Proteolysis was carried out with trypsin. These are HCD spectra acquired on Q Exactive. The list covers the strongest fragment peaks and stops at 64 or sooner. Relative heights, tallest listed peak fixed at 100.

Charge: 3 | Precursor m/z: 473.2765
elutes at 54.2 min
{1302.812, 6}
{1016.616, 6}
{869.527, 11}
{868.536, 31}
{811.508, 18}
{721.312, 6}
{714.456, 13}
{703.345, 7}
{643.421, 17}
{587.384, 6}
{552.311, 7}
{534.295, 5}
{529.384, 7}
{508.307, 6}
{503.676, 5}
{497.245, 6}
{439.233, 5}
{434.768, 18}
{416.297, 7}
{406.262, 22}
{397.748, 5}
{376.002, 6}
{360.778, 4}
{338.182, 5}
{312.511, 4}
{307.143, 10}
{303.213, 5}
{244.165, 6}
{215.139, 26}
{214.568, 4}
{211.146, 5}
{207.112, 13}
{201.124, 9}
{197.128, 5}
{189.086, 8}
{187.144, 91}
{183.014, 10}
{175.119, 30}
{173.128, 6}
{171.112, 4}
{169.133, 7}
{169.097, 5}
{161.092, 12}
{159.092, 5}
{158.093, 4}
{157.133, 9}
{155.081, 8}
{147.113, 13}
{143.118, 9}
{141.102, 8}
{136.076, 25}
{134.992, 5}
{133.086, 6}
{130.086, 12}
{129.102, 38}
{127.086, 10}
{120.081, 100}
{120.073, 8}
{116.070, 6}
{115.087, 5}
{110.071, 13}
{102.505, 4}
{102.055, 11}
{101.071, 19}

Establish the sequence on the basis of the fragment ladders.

The neutral mass calculated from the precursor m/z 473.2765 and charge 3+ is 1416.808 Da.

y series, C-terminal end first, starting from the mass of water plus a proton (19.018):
y1 175.119: +156.101 = R
y2 303.213: +128.094 = K
y3 416.297: +113.084 = L/I
y4 529.384: +113.087 = L/I
y5 643.421: +114.037 = N
y6 714.456: +71.035 = A
y7 811.508: +97.052 = P
y8 868.536: +57.028 = G
From the final y ion to the whole peptide (MH+): 549.28 = a stretch of undetermined residues

So far the sequence reads <gap 549.28>GPANLLKR, with masses in place of the unread parts. L stands for leucine or isoleucine, which have the same mass.

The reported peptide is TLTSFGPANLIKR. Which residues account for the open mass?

The gap of 549.28 is TLTSF, calculated 549.280.
The whole peptide comes to 1416.809 Da, against 1416.808 measured.

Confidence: very strong, 99%
Peak labels: 120.08 -> immonium F, 187.14 -> a2, 868.54 -> y8, 175.12 -> y1, 215.14 -> b2, 406.26 -> y7²⁺, 811.51 -> y7, 434.77 -> y8²⁺, 643.42 -> y5, 714.46 -> y6, 161.09 -> TS-CO internal, 127.09 -> GP-CO internal, 141.10 -> PA-CO internal, 155.08 -> GP internal, 189.09 -> TS internal, 529.38 -> y4, 416.30 -> y3, 508.31 -> y9²⁺, 303.21 -> y2, 197.13 -> b2-H2O, 169.10 -> PA internal, 397.75 -> y7-NH3²⁺, 158.09 -> y1-NH3